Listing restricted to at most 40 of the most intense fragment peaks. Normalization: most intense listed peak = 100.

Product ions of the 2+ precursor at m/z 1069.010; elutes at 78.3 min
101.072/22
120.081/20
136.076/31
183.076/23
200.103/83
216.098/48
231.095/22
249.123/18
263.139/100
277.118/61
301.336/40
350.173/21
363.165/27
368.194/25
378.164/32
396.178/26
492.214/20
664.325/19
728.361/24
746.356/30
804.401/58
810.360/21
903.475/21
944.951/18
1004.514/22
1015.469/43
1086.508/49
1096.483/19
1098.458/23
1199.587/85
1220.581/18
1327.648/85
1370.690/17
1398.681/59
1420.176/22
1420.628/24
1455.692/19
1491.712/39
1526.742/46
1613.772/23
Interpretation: LSELDDRADALQAGASQFET
Match confidence: 99%
Modifications: none; Matched intensity: 62%; Peptide ends: one end was not made by the enzyme
Marked peaks:
ion	m/z
y3 +FET	396.178
y8	810.360
b9	1015.469
b10 +A	1086.508
b11 +L	1199.587
b12 +Q	1327.648
b12++	664.325
b13 +A	1398.681
b14 +G	1455.692
b14++	728.361
b15 +A	1526.742
b16 +S	1613.772
b18++ +QF	944.951
y2-H2O	231.095
y3-H2O	378.164
a13	1370.690
int QA	200.103
int SQ	216.098
int FE-CO	249.123
int FE	277.118
int SQF	363.165
immonium Q	101.072
immonium F	120.081

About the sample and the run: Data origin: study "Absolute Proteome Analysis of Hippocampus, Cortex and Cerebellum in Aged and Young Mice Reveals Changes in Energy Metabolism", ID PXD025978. Sample origin: Mus musculus. Digestion was done with trypsin. MS instrument: Q Exactive HF | fragmentation: HCD.